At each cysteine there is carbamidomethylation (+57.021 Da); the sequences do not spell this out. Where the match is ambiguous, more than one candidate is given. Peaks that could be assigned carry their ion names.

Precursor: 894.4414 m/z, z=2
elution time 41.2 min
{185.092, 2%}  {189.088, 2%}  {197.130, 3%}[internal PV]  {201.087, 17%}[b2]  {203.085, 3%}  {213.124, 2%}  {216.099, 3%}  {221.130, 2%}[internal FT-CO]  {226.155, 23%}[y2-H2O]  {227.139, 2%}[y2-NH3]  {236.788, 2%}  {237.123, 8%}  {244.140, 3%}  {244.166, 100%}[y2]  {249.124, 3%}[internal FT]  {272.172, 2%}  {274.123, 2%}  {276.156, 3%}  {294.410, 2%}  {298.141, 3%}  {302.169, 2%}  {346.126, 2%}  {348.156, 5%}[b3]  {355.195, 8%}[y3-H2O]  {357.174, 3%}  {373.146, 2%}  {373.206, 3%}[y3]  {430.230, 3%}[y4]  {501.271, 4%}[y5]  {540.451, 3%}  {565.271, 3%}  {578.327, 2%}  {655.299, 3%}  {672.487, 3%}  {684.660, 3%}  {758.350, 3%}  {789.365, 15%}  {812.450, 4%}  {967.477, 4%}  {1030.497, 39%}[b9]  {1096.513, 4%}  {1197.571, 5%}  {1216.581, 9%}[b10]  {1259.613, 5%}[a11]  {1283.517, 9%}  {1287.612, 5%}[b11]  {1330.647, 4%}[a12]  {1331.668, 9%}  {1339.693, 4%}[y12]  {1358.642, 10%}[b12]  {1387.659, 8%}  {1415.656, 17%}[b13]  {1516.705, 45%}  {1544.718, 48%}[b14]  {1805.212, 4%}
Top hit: AEFTPVRNDWAAGEPK
Reliability: 0.99
Chemical formula: C80H118N22O25
Calculated monoisotopic mass: 1786.8638 Da
Error: +2.5 ppm
Matched intensity: 64%
Protein match: Uncharacterized protein (LMXM_31_3010, E9B384)
Residues: 516-531
Order not shown by the fragments: A1-E2, P5-D9, P15-K16

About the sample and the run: The sample derives from Leishmania mexicana MHOM/GT/2001/U1103. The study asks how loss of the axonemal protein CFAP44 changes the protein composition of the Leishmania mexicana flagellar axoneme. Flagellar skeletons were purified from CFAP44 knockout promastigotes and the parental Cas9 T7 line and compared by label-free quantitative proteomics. Promastigotes extracted with 1% octylglucoside, then 1M NaCl; flagellar skeletons purified by sucrose gradient centrifugation; FASP tryptic digestion; LC-MS/MS on Q Exactive; label-free quantitation (SINQ). Experimental condition: strain: MHOM/GT/2001/U1103 Cas9 T7; material: flagellar skeletons (axonemes) of promastigotes; genotype: parental (Cas9 T7); extract: detergent- and salt-insoluble flagellar skeleton fraction. The protease used was trypsin. Run on Q Exactive, fragmented with HCD.